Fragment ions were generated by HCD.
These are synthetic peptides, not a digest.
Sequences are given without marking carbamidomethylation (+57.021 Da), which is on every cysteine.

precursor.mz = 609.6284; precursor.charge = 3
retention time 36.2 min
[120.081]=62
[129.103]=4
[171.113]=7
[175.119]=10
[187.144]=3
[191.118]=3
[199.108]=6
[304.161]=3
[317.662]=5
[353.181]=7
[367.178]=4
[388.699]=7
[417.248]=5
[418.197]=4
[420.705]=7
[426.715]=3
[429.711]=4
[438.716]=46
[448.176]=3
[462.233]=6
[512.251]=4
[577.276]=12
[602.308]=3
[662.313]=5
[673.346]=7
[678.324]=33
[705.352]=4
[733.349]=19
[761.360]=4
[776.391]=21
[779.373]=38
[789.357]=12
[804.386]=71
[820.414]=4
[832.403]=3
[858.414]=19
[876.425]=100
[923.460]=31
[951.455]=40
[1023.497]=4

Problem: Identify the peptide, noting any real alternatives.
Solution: MCRTLAAFPTTCLER 0.99

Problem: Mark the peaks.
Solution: 876.425 y7 | 804.386 b7 | 120.081 immonium F | 438.716 y7²⁺ | 951.455 b8 | 779.373 y6 | 678.324 y5 | 923.460 a8 | 776.391 a7 | 858.414 y7-H2O | 733.349 b6 | 577.276 y4 | 175.119 y1 | 171.113 internal PT-CO | 199.108 internal PT | 662.313 b5 | 417.248 y3 | 367.178 b6²⁺ | 1023.497 y8 | 705.352 a6 | 761.360 y6-H2O | 512.251 y8²⁺ | 429.711 y7-H2O²⁺ | 304.161 y2 | 448.176 b3

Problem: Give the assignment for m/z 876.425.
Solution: Peak m/z 876.425 -> y7: the last 7 residues (PTTCLER), charge 1+.

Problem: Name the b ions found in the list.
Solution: b3, b5, b6, b7 and b8.

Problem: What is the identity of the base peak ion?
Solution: m/z: 876.425 | Ion: y7 | Description: the last 7 residues (PTTCLER), charge 1+